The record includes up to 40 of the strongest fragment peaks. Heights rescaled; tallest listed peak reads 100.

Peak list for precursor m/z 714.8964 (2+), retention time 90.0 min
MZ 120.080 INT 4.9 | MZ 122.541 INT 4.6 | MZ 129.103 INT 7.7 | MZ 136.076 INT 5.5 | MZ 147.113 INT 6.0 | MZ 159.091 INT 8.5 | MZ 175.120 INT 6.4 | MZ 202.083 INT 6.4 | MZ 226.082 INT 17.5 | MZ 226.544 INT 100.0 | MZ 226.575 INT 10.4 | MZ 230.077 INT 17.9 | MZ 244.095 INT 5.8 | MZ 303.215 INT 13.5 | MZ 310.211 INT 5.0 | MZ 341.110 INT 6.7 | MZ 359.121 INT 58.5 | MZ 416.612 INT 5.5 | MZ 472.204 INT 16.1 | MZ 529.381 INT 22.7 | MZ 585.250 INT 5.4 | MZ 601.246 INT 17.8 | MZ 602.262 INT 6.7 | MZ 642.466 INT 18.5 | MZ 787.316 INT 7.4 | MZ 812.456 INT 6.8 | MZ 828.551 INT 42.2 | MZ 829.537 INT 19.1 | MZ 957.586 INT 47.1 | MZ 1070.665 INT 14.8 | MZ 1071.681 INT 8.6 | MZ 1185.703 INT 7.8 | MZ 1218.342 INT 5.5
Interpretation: (ac)-SNDLEWLLIRK 95%; else (ac)-SNDLEWLLLRK 5%
Leucine and isoleucine cannot be told apart here.
Explained intensity: 64% | Residues the ladder does not order: S1-N2
What each peak is for the leading candidate: y(1)-H2O (129.103); y(1) (147.113); Imm-W (159.091); ND-CO internal (202.083); b(2)-H2O (226.082); ND internal (230.077); b(2) (244.095); y(2) (303.215); b(3)-H2O (341.110); b(3) (359.121); b(4) (472.204); y(4) (529.381); b(5) (601.246); y(5) (642.466); b(6) (787.316); y(6) (828.551); y(7) (957.586); y(8) (1070.665); y(9) (1185.703)

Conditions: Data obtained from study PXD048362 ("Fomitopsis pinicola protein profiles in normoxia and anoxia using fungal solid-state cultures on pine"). Sample: Fomitopsis pinicola. Protease used: trypsin. Source instrument: Orbitrap Exploris 480.